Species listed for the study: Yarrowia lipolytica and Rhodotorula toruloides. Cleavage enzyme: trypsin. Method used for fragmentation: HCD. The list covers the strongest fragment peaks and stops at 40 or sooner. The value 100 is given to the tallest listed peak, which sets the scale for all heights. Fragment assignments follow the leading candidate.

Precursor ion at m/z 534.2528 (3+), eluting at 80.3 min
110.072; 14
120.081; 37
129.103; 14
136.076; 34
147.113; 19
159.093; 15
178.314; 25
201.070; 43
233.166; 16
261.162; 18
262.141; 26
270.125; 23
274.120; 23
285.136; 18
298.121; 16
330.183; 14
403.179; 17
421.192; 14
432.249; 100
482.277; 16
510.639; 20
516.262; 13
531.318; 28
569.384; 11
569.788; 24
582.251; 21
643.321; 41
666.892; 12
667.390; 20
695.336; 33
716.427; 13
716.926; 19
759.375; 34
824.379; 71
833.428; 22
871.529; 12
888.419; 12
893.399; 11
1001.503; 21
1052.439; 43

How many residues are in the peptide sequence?
Peptide length = 12 residues.

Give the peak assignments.
147.113	y1
262.141	y2
432.249	y4
531.318	y5
759.375	y6
888.419	y7
1001.503	y8
569.788	y9^2
643.321	y10^2
129.103	y1-H2O
298.121	b2-H2O
582.251	b4-H2O
695.336	b5-H2O
824.379	b6-H2O
1052.439	b7-H2O
285.136	int(FH)
110.072	H immonium
120.081	F immonium
159.093	W immonium

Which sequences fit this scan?
EWFHLEC[Nethylmaleimide]VGLDK (high, 99%)

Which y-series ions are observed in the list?
y1, y2, y4, y5, y6, y7, y8, y9 and y10.